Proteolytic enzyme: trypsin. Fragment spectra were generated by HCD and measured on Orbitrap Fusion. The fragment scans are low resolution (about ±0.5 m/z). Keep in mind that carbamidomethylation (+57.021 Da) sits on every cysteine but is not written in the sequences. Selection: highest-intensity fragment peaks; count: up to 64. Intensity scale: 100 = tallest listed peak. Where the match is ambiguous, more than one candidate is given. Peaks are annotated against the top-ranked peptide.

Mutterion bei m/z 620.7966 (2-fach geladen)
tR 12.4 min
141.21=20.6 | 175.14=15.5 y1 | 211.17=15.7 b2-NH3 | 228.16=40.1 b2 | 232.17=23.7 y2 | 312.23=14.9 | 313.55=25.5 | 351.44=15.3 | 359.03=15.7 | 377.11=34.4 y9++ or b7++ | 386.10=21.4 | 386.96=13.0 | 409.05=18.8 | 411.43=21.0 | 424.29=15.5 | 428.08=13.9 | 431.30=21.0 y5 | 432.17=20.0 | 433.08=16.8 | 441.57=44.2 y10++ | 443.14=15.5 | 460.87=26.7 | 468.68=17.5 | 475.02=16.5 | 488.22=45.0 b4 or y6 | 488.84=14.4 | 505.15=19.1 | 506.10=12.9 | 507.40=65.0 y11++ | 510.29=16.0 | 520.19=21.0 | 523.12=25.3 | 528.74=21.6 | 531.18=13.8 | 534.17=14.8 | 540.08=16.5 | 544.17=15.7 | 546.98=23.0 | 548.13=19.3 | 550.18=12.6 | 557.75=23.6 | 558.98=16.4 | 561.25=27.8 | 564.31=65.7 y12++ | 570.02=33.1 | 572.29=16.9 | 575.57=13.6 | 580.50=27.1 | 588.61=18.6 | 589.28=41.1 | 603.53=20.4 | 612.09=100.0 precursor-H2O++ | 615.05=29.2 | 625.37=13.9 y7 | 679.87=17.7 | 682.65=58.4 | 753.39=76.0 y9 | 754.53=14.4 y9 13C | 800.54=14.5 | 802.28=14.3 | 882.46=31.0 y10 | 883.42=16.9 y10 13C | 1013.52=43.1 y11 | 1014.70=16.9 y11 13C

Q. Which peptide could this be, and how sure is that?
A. INMEAGHGGAAGR
ID confidence: 0.99

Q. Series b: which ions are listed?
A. b2.

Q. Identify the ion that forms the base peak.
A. m/z 612.09, ion precursor-H2O++, the whole peptide after loss of water.